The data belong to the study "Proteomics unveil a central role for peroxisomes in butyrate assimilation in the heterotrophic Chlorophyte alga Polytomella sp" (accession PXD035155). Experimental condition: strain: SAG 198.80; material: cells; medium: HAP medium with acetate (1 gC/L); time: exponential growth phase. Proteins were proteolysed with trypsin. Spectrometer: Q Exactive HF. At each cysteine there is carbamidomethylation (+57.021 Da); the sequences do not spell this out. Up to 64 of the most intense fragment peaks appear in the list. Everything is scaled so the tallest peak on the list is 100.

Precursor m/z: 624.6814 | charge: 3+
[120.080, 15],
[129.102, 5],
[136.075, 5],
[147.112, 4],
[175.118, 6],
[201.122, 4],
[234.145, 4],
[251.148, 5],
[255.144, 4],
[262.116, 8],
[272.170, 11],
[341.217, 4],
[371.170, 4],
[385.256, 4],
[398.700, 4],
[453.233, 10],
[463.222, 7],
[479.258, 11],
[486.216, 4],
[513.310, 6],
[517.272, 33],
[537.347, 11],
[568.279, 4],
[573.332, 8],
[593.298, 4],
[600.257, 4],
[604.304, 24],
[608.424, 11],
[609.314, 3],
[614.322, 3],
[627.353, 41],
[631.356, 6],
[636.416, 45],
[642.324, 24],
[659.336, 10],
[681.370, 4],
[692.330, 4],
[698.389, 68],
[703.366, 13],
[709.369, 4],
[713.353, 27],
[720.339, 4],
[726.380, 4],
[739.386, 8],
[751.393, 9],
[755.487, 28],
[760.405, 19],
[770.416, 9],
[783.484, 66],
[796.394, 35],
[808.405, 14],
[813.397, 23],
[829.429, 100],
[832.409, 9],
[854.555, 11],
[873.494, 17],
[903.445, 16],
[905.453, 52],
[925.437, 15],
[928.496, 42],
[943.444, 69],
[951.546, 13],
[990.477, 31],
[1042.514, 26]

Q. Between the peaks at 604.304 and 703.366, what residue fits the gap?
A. Gap: 99.062 | Match: valine (V) | Residue mass: 99.068

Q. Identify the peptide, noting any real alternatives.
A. RPLGIVFVSAEVSPWSK
Confidence: confident, 99%

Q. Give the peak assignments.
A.
ion	m/z
y1	147.112
y2	234.145
y4	517.272
y5	604.304
y6	703.366
y7	832.409
y8	903.445
y9	990.477
b5	537.347
b6	636.416
b7	783.484
y1-H2O	129.102
y12-H2O²⁺	659.336
b3-H2O²⁺	175.118
a7	755.487
int. SPW	371.170
imm(F)	120.080

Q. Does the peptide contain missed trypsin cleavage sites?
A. Missed cleavages: none.